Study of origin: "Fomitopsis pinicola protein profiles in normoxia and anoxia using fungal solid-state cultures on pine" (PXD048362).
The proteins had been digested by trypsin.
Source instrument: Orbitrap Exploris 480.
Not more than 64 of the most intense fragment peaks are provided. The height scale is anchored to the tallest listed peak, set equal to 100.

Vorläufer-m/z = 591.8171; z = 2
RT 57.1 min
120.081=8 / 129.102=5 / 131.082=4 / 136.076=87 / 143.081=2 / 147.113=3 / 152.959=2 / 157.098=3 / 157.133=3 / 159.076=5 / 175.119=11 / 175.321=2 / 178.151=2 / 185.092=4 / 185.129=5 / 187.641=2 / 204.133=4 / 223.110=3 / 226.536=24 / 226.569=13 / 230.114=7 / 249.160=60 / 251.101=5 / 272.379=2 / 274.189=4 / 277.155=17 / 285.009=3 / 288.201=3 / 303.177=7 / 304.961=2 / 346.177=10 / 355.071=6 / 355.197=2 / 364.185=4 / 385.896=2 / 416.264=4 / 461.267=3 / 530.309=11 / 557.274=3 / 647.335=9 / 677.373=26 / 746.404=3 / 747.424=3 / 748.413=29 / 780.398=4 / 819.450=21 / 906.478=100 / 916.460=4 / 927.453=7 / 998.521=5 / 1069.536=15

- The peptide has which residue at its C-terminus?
  Arginine, i.e. R.

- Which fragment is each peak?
  y9 (906.478), imm(Y) (136.076), a2 (249.160), y7 (748.413), y6 (677.373), y8 (819.450), b2 (277.155), y10 (1069.536), y1 (175.119), y5 (530.309), b3-H2O (346.177), imm(F) (120.081), y3 (303.177), SAA internal (230.114), SA internal (159.076), YS internal (251.101), b3 (364.185), SA-CO internal (131.082), y4 (416.264), YS-CO internal (223.110), AA internal (143.081)

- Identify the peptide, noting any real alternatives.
  LYSAAFNLGAR
Estimated confidence: 0.99

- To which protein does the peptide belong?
  Peroxisomal dehydratase (DAEQUDRAFT_733952, A0A165KMG6, Daedalea quercina), residues 149 to 159; it is shared, with other genes numbering 2.

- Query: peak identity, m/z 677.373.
  For m/z 677.373, the assignment is y6: the last 6 residues (FNLGAR), charge 1+.

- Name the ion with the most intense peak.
  m/z 906.478 corresponds to y9, i.e. the last 9 residues (SAAFNLGAR), charge 1+.

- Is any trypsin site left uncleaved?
  Zero missed sites.